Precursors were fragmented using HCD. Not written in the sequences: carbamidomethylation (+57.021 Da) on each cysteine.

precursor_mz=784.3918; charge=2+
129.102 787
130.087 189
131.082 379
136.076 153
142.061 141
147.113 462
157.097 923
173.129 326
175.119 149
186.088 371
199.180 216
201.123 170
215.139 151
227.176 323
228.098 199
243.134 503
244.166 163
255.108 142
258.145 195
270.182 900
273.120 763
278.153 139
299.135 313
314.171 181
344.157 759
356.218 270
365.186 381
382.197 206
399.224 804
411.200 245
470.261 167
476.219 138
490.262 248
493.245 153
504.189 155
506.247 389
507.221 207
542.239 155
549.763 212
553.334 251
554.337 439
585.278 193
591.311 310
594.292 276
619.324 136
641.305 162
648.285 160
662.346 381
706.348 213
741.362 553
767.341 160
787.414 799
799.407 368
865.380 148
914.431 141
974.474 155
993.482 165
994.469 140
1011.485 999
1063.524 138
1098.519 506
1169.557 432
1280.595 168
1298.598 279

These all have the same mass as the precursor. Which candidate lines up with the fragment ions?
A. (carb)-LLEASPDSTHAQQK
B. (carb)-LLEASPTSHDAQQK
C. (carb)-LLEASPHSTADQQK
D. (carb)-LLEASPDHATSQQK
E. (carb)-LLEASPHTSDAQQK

Answer: D
Looking at matched b and y ions, we get 15 for A, 14 for B, 14 for C, 18 for D and 14 for E.

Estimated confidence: high
Interpreted peaks: 147.113 y1 | 490.262 y4 | 591.311 y5 | 662.346 y6 | 799.407 y7 | 914.431 y8 | 1011.485 y9 | 506.247 y9++ | 1098.519 y10 | 549.763 y10++ | 1169.557 y11 | 585.278 y11++ | 1298.598 y12 | 706.348 y13++ | 157.097 b1 | 270.182 b2 | 399.224 b3 | 470.261 b4 | 130.087 y1-NH3 | 258.145 y2-NH3 | 993.482 y9-H2O | 994.469 y9-NH3 | 1280.595 y12-H2O | 129.102 a1 | 215.139 internal LE-CO | 243.134 internal LE | 314.171 internal LEA | 344.157 internal SQQ